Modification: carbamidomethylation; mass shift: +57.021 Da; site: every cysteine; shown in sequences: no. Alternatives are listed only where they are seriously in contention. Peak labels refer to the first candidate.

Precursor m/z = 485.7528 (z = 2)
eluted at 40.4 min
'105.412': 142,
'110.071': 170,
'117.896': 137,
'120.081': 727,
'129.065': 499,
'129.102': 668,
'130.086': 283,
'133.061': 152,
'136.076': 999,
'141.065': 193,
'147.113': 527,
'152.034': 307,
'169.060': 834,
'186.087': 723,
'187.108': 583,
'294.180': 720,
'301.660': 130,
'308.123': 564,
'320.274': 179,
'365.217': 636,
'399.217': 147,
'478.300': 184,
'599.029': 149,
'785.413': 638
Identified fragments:
- Y immonium, 136.076
- b2-NH3, 169.060
- F immonium, 120.081
- b2, 186.087
- y2, 294.180
- y1-H2O, 129.102
- y7, 785.413
- y3, 365.217
- internal-SGY, 308.123
- y1, 147.113
- y1-NH3, 130.086
- y4, 478.300
Likeliest peptide: GQSGYIAFK (secure)
Formula: C45H67N11O13; Calculated mass: 969.4920 Da; Precursor mass error: -1.0 ppm; Intensity explained: 73%; Bond coverage: 5 of 8; Taxon: Bacillus amyloliquefaciens; Residues the ladder does not order: G1-Q2, S3-Y5

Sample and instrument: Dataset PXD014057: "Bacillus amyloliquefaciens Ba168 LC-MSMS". The biological source of the sample is Bacillus amyloliquefaciens. Cleaved with trypsin. Instrument | Q Exactive.